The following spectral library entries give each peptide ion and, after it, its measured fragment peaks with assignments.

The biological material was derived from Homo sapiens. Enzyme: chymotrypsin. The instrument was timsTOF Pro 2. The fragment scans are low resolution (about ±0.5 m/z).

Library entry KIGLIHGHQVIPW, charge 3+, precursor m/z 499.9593
mz 542.3 intensity 1.000 (b10++)
mz 302.2 intensity 0.946 (y2)
mz 492.8 intensity 0.828 (b9++)
mz 598.9 intensity 0.585 (b11++)
mz 542.9 intensity 0.528
mz 528.4 intensity 0.458
mz 584.9 intensity 0.276
mz 493.3 intensity 0.268
mz 528.9 intensity 0.252
mz 543.4 intensity 0.232
mz 599.4 intensity 0.219
mz 437.8 intensity 0.167
mz 437.3 intensity 0.155
mz 585.4 intensity 0.152
mz 533.8 intensity 0.151
mz 493.8 intensity 0.130
mz 478.8 intensity 0.129
mz 429.3 intensity 0.125
mz 528.9 intensity 0.121
mz 599.9 intensity 0.115
mz 303.2 intensity 0.114
mz 484.8 intensity 0.105
mz 743.4 intensity 0.104
mz 428.8 intensity 0.100 (b8++)
mz 529.8 intensity 0.097
mz 856.5 intensity 0.093 (b8)
mz 427.7 intensity 0.091
mz 534.3 intensity 0.087
mz 1083.6 intensity 0.085 (b10)
mz 955.5 intensity 0.084
mz 477.3 intensity 0.083
mz 529.4 intensity 0.081
mz 585.9 intensity 0.081
mz 842.5 intensity 0.075
mz 352.6 intensity 0.073
mz 601.3 intensity 0.072
mz 520.3 intensity 0.069
mz 415.5 intensity 0.069 (y3)
mz 533.3 intensity 0.061 (b10-H2O++)
mz 479.3 intensity 0.057
How sure: 99%

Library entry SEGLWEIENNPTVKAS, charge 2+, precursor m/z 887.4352
mz 602.4 intensity 1.000 (y6)
mz 959.5 intensity 0.632 (y9)
mz 305.2 intensity 0.566 (y3)
mz 815.4 intensity 0.547 (b7)
mz 573.3 intensity 0.533 (b5)
mz 834.9 intensity 0.526 (b15++ or y15-H2O++)
mz 702.3 intensity 0.455 (b6)
mz 359.2 intensity 0.435 (a4)
mz 879.4 intensity 0.380
mz 830.4 intensity 0.359 (y8)
mz 878.9 intensity 0.299
mz 960.5 intensity 0.282 (y9 M+1)
mz 878.4 intensity 0.274 (precursor-H2O++)
mz 387.2 intensity 0.273 (b4)
mz 545.3 intensity 0.256 (a5)
mz 716.4 intensity 0.232 (y7)
mz 787.4 intensity 0.225 (a7)
mz 274.1 intensity 0.211 (b3)
mz 603.4 intensity 0.210 (y6 M+1)
mz 835.4 intensity 0.193
mz 1387.6 intensity 0.182 (y12)
mz 1172.5 intensity 0.157 (b10)
mz 694.9 intensity 0.152
mz 1202.6 intensity 0.152
mz 835.9 intensity 0.146
mz 726.9 intensity 0.145
mz 1388.6 intensity 0.145 (y12 M+1)
mz 779.4 intensity 0.143 (y14++)
mz 816.4 intensity 0.143 (b7 M+1)
mz 1072.6 intensity 0.143 (y10)
mz 426.3 intensity 0.141
mz 306.2 intensity 0.138
mz 527.3 intensity 0.127
mz 505.3 intensity 0.119 (y5)
mz 1059.5 intensity 0.116
mz 762.4 intensity 0.115
mz 703.3 intensity 0.107 (b6 M+1)
mz 821.9 intensity 0.103
mz 1201.6 intensity 0.103 (y11)
mz 1074.6 intensity 0.102
How sure: 99%

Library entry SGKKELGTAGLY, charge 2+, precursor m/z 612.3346
mz 521.8 intensity 1.000 (b11++)
mz 507.8 intensity 0.641
mz 508.3 intensity 0.547
mz 929.5 intensity 0.520 (b10)
mz 465.3 intensity 0.458 (b10++)
mz 547.3 intensity 0.448
mz 930.5 intensity 0.357 (b10 M+1)
mz 522.3 intensity 0.341
mz 643.4 intensity 0.284 (b6)
mz 872.5 intensity 0.250 (b9)
mz 547.8 intensity 0.217
mz 1042.6 intensity 0.200 (b11)
mz 512.8 intensity 0.194
mz 465.8 intensity 0.186
mz 513.3 intensity 0.176 (b5-NH3)
mz 481.8 intensity 0.161
mz 801.5 intensity 0.157 (b8)
mz 603.9 intensity 0.143
mz 530.3 intensity 0.133 (b5)
mz 456.3 intensity 0.120
mz 493.3 intensity 0.114
mz 873.5 intensity 0.105 (b9 M+1)
mz 531.3 intensity 0.100
mz 429.8 intensity 0.097
mz 603.4 intensity 0.097 (precursor-H2O++)
mz 603.3 intensity 0.093
mz 589.4 intensity 0.091
mz 546.3 intensity 0.086
mz 482.3 intensity 0.086
mz 644.4 intensity 0.084 (b6 M+1)
mz 691.4 intensity 0.083
mz 785.5 intensity 0.083
mz 820.4 intensity 0.082
mz 422.8 intensity 0.081
mz 694.4 intensity 0.078 (y7)
mz 423.3 intensity 0.075 (y4)
mz 486.8 intensity 0.075
mz 546.8 intensity 0.075
mz 532.3 intensity 0.073
mz 548.3 intensity 0.072
How sure: 99%

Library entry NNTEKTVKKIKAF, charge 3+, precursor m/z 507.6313
mz 646.9 intensity 1.000 (y11++)
mz 496.3 intensity 0.775
mz 647.4 intensity 0.626
mz 502.0 intensity 0.617 (precursor-H2O+++)
mz 502.3 intensity 0.489
mz 709.4 intensity 0.446
mz 496.6 intensity 0.442
mz 704.4 intensity 0.441
mz 606.4 intensity 0.400 (y5)
mz 501.6 intensity 0.395
mz 695.4 intensity 0.367
mz 703.9 intensity 0.346 (y12++)
mz 491.0 intensity 0.341
mz 708.9 intensity 0.329
mz 490.6 intensity 0.314
mz 734.5 intensity 0.310 (y6)
mz 647.9 intensity 0.306
mz 496.0 intensity 0.293
mz 531.9 intensity 0.258 (y9++)
mz 478.3 intensity 0.248 (y4)
mz 502.7 intensity 0.242
mz 596.4 intensity 0.242 (y10++)
mz 654.1 intensity 0.218
mz 709.9 intensity 0.216
mz 497.0 intensity 0.208
mz 695.9 intensity 0.201
mz 635.4 intensity 0.191
mz 470.0 intensity 0.183 (y12+++)
mz 532.4 intensity 0.171
mz 596.9 intensity 0.162
mz 687.4 intensity 0.162
mz 469.6 intensity 0.161
mz 696.4 intensity 0.161
mz 787.4 intensity 0.157 (b7)
mz 464.0 intensity 0.154
mz 678.4 intensity 0.152 (b12++)
mz 490.3 intensity 0.150
mz 365.2 intensity 0.149 (y3)
mz 485.0 intensity 0.148
mz 934.6 intensity 0.148 (y8)
How sure: 99%